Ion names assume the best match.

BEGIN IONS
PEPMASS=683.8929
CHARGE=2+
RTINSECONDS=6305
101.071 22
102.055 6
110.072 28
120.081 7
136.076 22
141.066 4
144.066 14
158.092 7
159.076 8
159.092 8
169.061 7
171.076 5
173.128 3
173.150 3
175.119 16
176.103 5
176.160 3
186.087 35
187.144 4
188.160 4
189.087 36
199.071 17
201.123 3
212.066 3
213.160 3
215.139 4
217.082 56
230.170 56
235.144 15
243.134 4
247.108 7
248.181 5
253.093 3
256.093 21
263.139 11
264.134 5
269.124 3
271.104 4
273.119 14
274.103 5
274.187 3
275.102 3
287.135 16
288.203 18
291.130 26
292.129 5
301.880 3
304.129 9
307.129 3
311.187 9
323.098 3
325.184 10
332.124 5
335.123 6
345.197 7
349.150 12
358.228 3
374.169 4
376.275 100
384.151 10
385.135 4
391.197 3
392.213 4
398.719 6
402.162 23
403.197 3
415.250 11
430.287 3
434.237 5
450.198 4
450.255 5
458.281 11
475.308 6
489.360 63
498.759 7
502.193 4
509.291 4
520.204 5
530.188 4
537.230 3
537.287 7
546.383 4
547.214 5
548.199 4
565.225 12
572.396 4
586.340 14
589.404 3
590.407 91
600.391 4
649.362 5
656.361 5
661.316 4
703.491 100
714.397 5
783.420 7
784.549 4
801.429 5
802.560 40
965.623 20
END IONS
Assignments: 703.491 y(4)+, 376.275 y(1)+, 590.407 y(3)+, 489.360 y(2)+, 230.170 intact tag, 217.082 b(2)+, 802.560 y(5)+, 189.087 a(2)+, 186.087 internal GQ, 402.162 b(4)+, 136.076 imm. Y, 101.071 imm. Q, 256.093 b(3)-H2O+, 965.623 y(6)+, 199.071 b(2)-H2O+, 287.135 internal TGQ, 235.144 internal YV-CO, 565.225 b(5)+, 349.150 internal GQY, 263.139 internal YV, 384.151 b(4)-H2O+, 159.076 internal TG, 158.092 internal GQ-CO, 274.103 b(3)+, 292.129 internal QY, 264.134 internal QY-CO, 547.214 b(5)-H2O+, 374.169 a(4)+, 572.396 y(3)-H2O+, 450.198 internal TGQY, 141.066 internal TG-H2O, 187.144 internal LT-CO, 215.139 internal LT, 385.135 b(4)-NH3+, 784.549 y(5)-H2O+, 548.199 b(5)-NH3+, 269.124 internal TGQ-H2O, 213.160 internal VL, 391.197 internal QYV, 537.230 a(5)+
Peptide call: DTGQYVLTLK(+229.16)
ID confidence: 99%
Error: +0.4 ppm
Explained intensity: 68%
Bond coverage: 8 of 9
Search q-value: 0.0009
Source protein: Titin (Ttn, A2ASS6)
Position in protein: 27645-27654
Observed mass: 1365.771 Da
Stretches of unproven order: D1-T2

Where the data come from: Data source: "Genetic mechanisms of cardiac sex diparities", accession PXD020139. The biological source of the sample is Mus musculus. Sample conditions: material: heart; mixed conditions: sexes and strains or genotypes in one TMT set; fraction: 3. Digestion was done with trypsin. The measurements used Q Exactive HF as the mass spectrometer and HCD for fragmentation.